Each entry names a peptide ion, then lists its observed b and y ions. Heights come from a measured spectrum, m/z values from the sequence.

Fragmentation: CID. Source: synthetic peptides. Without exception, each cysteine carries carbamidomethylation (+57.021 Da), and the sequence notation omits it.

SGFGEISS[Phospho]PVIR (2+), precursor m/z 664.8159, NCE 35
738.355 1.000 = y6 | 592.789 0.700 = y10++ | 484.324 0.600 = y4 | 591.277 0.530 = b6 |
851.439 0.520 = y7 | 478.193 0.470 = b5 | 1037.503 0.440 = y9 | 621.300 0.310 = y11++ |
292.129 0.160 = b3 | 519.255 0.160 = y9++ | 1154.513 0.160 = b11 | 288.203 0.140 = y2 |
349.151 0.130 = b4 | 651.323 0.120 = y5 | 387.271 0.080 = y3 | 980.481 0.080 = y8 |
845.308 0.070 = b8 | 369.681 0.060 = y6++ | 1184.571 0.060 = y10 | 426.223 0.040 = y7++ |
490.744 0.040 = y8++ | 942.360 0.030 = b9 | 1041.429 0.020 = b10

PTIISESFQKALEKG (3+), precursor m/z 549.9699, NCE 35
725.401 1.000 = y13++ | 668.859 0.603 = y12++ | 612.317 0.325 = y11++ | 512.308 0.313 = b5 |
504.280 0.289 = y9++ | 775.925 0.241 = y14++ | 517.298 0.120 = y5 | 645.393 0.096 = y6 |
199.108 0.072 = b2 | 425.276 0.060 = b4 | 601.824 0.060 = b11++ | 786.935 0.060 = b14++ |
312.192 0.048 = b3 | 446.261 0.048 = y4 | 460.764 0.048 = y8++ | 641.350 0.048 = b6 |
204.134 0.036 = y2 | 333.177 0.036 = y3 | 568.801 0.036 = y10++ | 722.888 0.036 = b13++ |
728.383 0.036 = b7 | 773.452 0.036 = y7 | 658.366 0.024 = b12++ | 387.229 0.012 = y7++ |
566.306 0.012 = b10++ | 1003.509 0.012 = b9 | 1007.552 0.012 = y9

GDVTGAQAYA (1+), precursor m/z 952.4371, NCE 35
863.389 1.000 = b9 | 700.326 0.470 = b8 | 629.289 0.170 = b7 | 681.320 0.050 = y7 |
452.214 0.030 = y4 | 501.230 0.030 = b6 | 523.251 0.020 = y5 | 580.273 0.020 = y6 |
373.172 0.010 = b4

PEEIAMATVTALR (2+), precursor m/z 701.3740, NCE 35
933.519 1.000 = y9 | 862.482 0.810 = y8 | 731.441 0.740 = y7 | 660.404 0.550 = y6 |
356.145 0.330 = b3 | 540.266 0.300 = b5 | 1175.645 0.280 = y11 | 460.288 0.270 = y4 |
469.229 0.260 = b4 | 671.307 0.250 = b6 | 1046.603 0.250 = y10 | 559.356 0.210 = y5 |
742.344 0.190 = b7 | 227.103 0.120 = b2 | 359.240 0.080 = y3 | 843.392 0.070 = b8 |
652.848 0.050 = y12++ | 1043.508 0.050 = b10 | 288.203 0.030 = y2 | 942.460 0.030 = b9 |
523.805 0.020 = y10++ | 1227.629 0.020 = b12 | 1304.688 0.020 = y12 | 588.326 0.010 = y11++ |
1114.545 0.010 = b11